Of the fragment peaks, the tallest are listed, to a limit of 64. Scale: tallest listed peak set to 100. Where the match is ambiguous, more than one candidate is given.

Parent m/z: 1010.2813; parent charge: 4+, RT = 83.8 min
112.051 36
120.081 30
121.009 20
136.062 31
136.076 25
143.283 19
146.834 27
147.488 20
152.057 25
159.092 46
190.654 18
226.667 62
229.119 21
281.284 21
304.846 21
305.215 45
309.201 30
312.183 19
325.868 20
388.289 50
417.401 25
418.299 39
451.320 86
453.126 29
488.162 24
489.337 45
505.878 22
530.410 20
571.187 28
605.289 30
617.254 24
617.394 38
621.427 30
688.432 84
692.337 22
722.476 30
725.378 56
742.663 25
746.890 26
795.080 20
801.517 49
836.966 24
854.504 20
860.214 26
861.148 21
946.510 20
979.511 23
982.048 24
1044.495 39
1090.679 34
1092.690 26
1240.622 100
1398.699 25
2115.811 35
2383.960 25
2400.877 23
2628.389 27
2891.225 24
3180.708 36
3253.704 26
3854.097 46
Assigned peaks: 120.081 = imm F, 159.092 = imm W, 305.215 = intact tag, 418.299 = b1, 488.162 = int QEDD, 489.337 = b2, 605.289 = y5, 617.394 = b3, 688.432 = b4, 801.517 = b5, 836.966 = y12++, 1044.495 = y9, 1240.622 = y11
Proposed peptides:
1. (tmtpro)-LAQALQEDDFGVAWVEAFAK(tmtpro)PVPQVDEAETR	90%
Theoretical neutral mass: 4037.1031 Da
Precursor mass error: -1.7 ppm
Matched intensity: 30%
Bond coverage: 9 of 30
Protein match: Something about silencing protein 10 (UTP3, Q9NQZ2)
Neutral mass: 4037.096 Da

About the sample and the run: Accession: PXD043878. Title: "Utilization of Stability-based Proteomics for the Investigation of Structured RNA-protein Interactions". The sample under study is from Homo sapiens. Recorded for this sample: strain: LNCaP; material: nuclear lysate. Proteolytic enzyme: trypsin. Acquisition: HCD on Orbitrap Exploris 480.